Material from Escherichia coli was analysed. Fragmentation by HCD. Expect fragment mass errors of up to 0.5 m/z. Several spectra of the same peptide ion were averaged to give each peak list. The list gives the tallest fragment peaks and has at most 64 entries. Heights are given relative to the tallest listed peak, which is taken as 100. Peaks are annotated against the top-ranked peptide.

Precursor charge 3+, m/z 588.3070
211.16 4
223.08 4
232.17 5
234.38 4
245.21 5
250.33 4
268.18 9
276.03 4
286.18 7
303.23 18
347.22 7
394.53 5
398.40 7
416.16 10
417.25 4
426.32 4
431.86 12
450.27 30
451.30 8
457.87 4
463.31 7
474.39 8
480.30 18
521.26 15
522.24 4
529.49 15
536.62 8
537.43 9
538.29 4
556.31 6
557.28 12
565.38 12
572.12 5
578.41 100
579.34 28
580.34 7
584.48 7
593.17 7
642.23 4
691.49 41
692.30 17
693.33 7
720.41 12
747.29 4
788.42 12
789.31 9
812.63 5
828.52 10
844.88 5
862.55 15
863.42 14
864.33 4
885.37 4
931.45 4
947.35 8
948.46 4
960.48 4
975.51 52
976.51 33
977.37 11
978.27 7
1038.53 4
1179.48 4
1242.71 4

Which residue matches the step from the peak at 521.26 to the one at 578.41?
Taking the difference yields 57.15, in agreement with glycine (G), residue mass 57.02.

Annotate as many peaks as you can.
232.17 = y2+, 286.18 = y3-NH3+, 303.23 = y3+, 431.86 = b6++, 450.27 = y4+, 521.26 = y5+, 522.24 = y5+ M+1, 536.62 = b8++, 578.41 = y6+, 579.34 = y6+ M+1, 691.49 = y7+, 692.30 = y7+ M+1, 747.29 = b5+, 788.42 = y8+, 862.55 = b6+, 975.51 = b7+, 976.51 = b7+ M+1, 1242.71 = b10+

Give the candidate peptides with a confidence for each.
FWLHYDLPLGAFAGR (confidence 99%)

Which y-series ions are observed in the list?
y2, y3, y4, y5, y6, y7 and y8.